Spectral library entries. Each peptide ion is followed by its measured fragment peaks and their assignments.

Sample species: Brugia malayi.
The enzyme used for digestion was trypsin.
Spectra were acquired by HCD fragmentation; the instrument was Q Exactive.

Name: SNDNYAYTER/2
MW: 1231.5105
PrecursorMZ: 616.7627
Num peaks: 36
105.567 11
110.367 11
112.087 12 immonium R-NH3
121.514 9
123.102 9
136.075 21 immonium Y
136.301 9
147.221 10
157.060 18
175.119 37 y1+
183.058 10
185.055 14 b2-NH3+
202.082 16 b2+
230.076 15 int(ND)
232.053 10
244.092 16
317.108 14 b3+
369.104 12
405.208 35 y3+
414.229 12
435.825 10
475.179 9
477.352 10
549.194 10
568.271 56 y4+
608.250 16 precursor-NH3++
639.307 100 y5+
649.297 12
651.062 11
774.084 12
784.221 11
786.415 10
802.369 41 y6+
916.415 15 y7+
1031.438 41 y8+
1168.680 12
Match probability: 99%

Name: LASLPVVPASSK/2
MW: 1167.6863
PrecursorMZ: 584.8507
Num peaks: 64
101.071 5
102.055 9
110.072 12
115.087 4
120.081 15
129.102 23 y1-H2O+
130.086 15 y1-NH3+
136.076 22
141.102 14 int(PA-CO)
147.113 13 y1+
155.118 9
157.133 43 a2+
158.092 5
159.076 9 int(AS)
159.113 6
167.093 6
169.097 23 int(PA)
169.133 43 int(PV-CO)
171.076 4
173.128 27 int(SL-CO)
175.119 10
183.113 5 int(SL-H2O)
183.149 8 int(LP-CO)
185.128 61 b2+
187.144 6
197.128 46 int(PV)
201.123 8 int(SL)
211.144 6 int(LP)
215.139 5
216.134 5 y2-H2O+
227.139 5
229.118 5
233.128 7
234.145 11 y2+
238.118 4 int(PAS-H2O)
251.102 17
254.150 62 b3-H2O+
256.129 15 int(PAS)
258.145 5
261.123 4
272.160 42 b3+
279.097 9
296.196 12 int(PVV)
313.114 4
321.176 23 y3+
325.150 9
339.239 14
343.161 5 int(PASS)
357.249 11
361.171 6
367.233 15 b4-H2O+
392.184 4
392.213 8 y4+
392.731 26 y8++
471.256 11 y5-H2O+
489.266 84 y5+
536.271 11
588.335 17 y6+
649.354 5
676.344 5
687.403 5 y7+
775.409 5
784.455 100 y8+
984.572 12 y10+
Match probability: 99%

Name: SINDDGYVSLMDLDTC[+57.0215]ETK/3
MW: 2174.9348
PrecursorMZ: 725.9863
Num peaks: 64
104.053 28 immonium M
110.071 4
119.082 4
120.081 18
128.107 4
129.102 6 y1-H2O+
130.086 16 y1-NH3+
133.043 4 immonium C(cam)
136.075 41 immonium Y
147.112 12 y1+
153.065 5
159.091 4
169.097 10
169.133 4
171.076 13
173.128 100 a2+
183.112 4 b2-H2O+
187.144 4
199.071 5 int(DT-H2O)
201.123 49 b2+
217.081 4 int(DT)
217.137 5
226.118 3
229.117 16 int(DL)
230.077 14 int(ND)
232.836 3
247.074 13 int(MD)
248.160 16 y2+
262.084 9 int(TC[+57.0215])
268.092 4
290.079 6 int(C[+57.0215]E)
291.169 5
300.118 3
315.166 5 b3+
332.160 4 int(SLM)
336.118 3 int(DGY)
344.144 3 int(DLD)
345.103 5 int(NDD)
359.191 5 y3-H2O+
360.159 3 int(LMD)
391.125 10 int(TC[+57.0215]E)
402.123 4 int(NDDG)
415.381 3
447.189 4 int(SLMD)
510.181 4
537.229 4 y4+
545.217 4 b5+
556.732 4 y9++
584.230 5 b6-H2O+
638.280 25 y5+
664.261 4
747.289 5 b7-H2O+
753.307 28 y6+
765.302 10 b7+
866.387 17 y7+
933.391 6 b9-H2O+
981.417 36 y8+
1095.446 3
1112.456 22 y9+
1252.047 4
1295.550 3 y11-NH3+
1312.585 4
1334.098 3
2013.136 4
Match probability: 99%

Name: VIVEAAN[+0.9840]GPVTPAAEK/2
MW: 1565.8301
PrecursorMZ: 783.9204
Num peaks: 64
102.055 6 immonium E
115.086 8 int(AA-CO)
129.102 16 y1-H2O+
130.086 8 y1-NH3+
141.102 14 int(PA-CO)
143.081 6 int(AA)
147.112 14 y1+
155.081 9 int(GP)
169.096 28 int(PA)
169.133 25 int(PV-CO)
171.112 6 int(TP-CO)
173.091 9 int(EA-CO)
185.164 100 a2+
197.128 13 int(PV)
199.107 5 int(TP)
201.086 13 int(EA)
201.123 28 int(VT)
213.159 88 b2+
224.102 5
226.118 5
229.117 49 int(VE)
240.133 26 int(PAA)
244.092 5 int(AN[+0.9840]G)
252.133 4 int(TPA-H2O)
254.149 6 int(GPV)
258.144 14 y2-H2O+
267.205 4
270.108 4 int(N[+0.9840]GP)
270.143 6 int(TPA)
272.123 8 int(EAA)
276.154 10 y2+
280.164 7 int(PVT-H2O)
298.175 9 int(PVT)
300.154 34 int(VEA)
312.227 17 b3+
323.170 8
341.180 14 int(TPAA)
342.201 8 int(IVE)
347.191 17 y3+
369.175 21 int(N[+0.9840]GPV)
371.191 10 int(VEAA)
387.185 5
399.222 6
413.238 11 int(IVEA)
418.228 8 y4+
441.269 10 b4+
452.212 7
470.223 6
470.259 5
484.274 8
497.269 5 y5-H2O+
512.306 10 b5+
515.280 80 y5+
555.359 10
583.343 7 b6+
616.327 21 y6+
677.843 6 y14++
755.389 5 b8+
812.448 23 y8+
869.469 24 y9+
984.496 41 y10+
1055.533 27 y11+
1126.571 17 y12+
1255.612 8 y13+
Match probability: 99%

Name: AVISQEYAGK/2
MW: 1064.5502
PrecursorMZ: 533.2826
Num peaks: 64
101.071 15 immonium Q
102.055 11 immonium E
104.053 9
105.066 12
110.071 34
112.087 6
115.050 6
115.087 12
116.071 6
120.081 25
129.066 12 int(AG)
129.102 44 y1-H2O+
130.086 23 y1-NH3+
136.075 35 immonium Y
141.066 6
143.112 5
143.118 100 a2+
147.113 19 y1+
158.092 9
159.113 6
167.092 8
169.097 6
171.075 6
171.112 48 b2+
173.128 13 int(IS-CO)
175.119 18
181.060 9
183.112 6 int(IS-H2O)
185.164 7
186.123 7 y2-H2O+
197.128 7
198.087 6 int(SQ-H2O)
199.071 9
201.123 10 int(IS)
204.134 31 y2+
212.102 5
215.139 5
216.097 30 int(SQ)
216.990 39
226.118 10
241.082 7
258.108 7 int(QE)
265.117 9 int(EY-CO)
275.171 28 y3+
284.196 8 b3+
293.112 6 int(EY)
328.112 7
345.139 15 int(SQE)
404.145 6
438.234 21 y4+
440.742 19
447.211 6
447.699 19
448.228 14 y8++
567.275 12 y5+
695.332 9 y6+
744.316 10
782.366 69 y7+
783.429 6
807.338 8
850.427 8
872.411 19
880.476 6
895.450 51 y8+
Match probability: 99%